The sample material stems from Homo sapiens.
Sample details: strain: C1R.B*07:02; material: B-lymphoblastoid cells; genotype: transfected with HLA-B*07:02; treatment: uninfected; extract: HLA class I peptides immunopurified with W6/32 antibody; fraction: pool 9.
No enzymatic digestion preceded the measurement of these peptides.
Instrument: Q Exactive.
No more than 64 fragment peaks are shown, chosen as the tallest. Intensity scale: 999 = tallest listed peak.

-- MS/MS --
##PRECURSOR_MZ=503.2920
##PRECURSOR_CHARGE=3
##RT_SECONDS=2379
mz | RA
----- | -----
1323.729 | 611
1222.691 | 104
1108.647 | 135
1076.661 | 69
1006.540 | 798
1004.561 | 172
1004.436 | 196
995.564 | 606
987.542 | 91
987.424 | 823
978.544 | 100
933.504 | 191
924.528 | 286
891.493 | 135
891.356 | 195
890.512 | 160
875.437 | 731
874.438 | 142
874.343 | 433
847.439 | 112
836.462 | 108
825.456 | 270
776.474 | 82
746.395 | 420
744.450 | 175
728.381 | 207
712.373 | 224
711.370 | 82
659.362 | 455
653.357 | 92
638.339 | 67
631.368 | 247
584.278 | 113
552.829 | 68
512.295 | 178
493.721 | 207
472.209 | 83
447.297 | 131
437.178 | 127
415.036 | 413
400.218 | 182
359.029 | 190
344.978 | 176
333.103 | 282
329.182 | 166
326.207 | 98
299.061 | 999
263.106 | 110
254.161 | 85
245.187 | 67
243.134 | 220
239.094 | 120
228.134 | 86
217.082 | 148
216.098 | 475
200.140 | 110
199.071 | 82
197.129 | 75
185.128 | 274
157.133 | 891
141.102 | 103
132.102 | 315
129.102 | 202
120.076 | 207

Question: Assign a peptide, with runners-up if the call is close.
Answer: {"ALTNIAVLKHNLNS": "99%"}

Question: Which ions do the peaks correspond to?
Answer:
a2	157.133
b2	185.128
int LTN	329.182
b4	400.218
y5	584.278
y6	712.373
y7	825.456
y8	924.528
y9-NH3	978.544
y9	995.564
y10	1108.647
y11	1222.691
y12	1323.729

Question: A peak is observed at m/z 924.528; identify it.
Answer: m/z 924.528 is assigned as y8, that is, the last 8 residues (VLKHNLNS), charge 1+.

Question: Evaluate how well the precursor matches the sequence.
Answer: The error is +1.6 ppm, given a calculated m/z of 503.2912.